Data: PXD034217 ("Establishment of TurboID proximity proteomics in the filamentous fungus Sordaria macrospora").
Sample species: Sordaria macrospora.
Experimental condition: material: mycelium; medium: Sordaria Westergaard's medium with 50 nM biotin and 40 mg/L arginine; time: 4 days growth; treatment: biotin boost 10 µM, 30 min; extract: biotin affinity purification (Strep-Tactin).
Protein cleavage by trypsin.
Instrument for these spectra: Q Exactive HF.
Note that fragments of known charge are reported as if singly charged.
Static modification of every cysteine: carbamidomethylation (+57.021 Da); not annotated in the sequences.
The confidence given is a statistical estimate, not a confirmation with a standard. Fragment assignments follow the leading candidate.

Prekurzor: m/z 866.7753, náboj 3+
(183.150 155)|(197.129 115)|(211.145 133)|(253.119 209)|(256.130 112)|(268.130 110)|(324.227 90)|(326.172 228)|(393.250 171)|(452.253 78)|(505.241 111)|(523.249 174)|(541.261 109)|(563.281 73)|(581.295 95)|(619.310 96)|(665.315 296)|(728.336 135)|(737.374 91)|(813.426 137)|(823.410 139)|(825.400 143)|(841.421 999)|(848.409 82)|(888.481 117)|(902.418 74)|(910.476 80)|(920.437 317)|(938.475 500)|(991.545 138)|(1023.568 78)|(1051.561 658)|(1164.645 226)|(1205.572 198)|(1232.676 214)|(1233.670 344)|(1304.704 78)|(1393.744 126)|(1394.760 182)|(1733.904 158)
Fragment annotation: b8 at 841.421 | b10 at 1051.561 | b9 at 938.475 | b12-H2O at 1233.670 | y9 at 920.437 | y6 at 665.315 | PVE internal at 326.172 | b11 at 1164.645 | y2 at 253.119 | y12 at 1205.572 | LP-CO internal at 183.150 | b8-H2O at 823.410 | a8 at 813.426 | b7 at 728.336 | LP internal at 211.145 | b14 at 1393.744 | PV internal at 197.129 | APS internal at 256.130 | PSTPGT internal at 541.261 | PGTPVE internal at 581.295 | LPI internal at 324.227 | a9 at 910.476 | PGTPV internal at 452.253 | b13-H2O at 1304.704 | a10 at 1023.568 | y9-H2O at 902.418
Likeliest peptide: LGHSEFGLPILSAAPSTPGTPVESSF, probability 0.90
Formula: C118H180N28O38 | Calculated mass: 2597.3013 Da | Share of listed intensity explained: 75% | Bonds covered: 9 of 25 | Species: Sordaria macrospora | Specificity: one end was not made by the enzyme | Residues the ladder does not order: L1-G7, S12-A14, P15-T17, P18-T20, P21-S24, S25-F26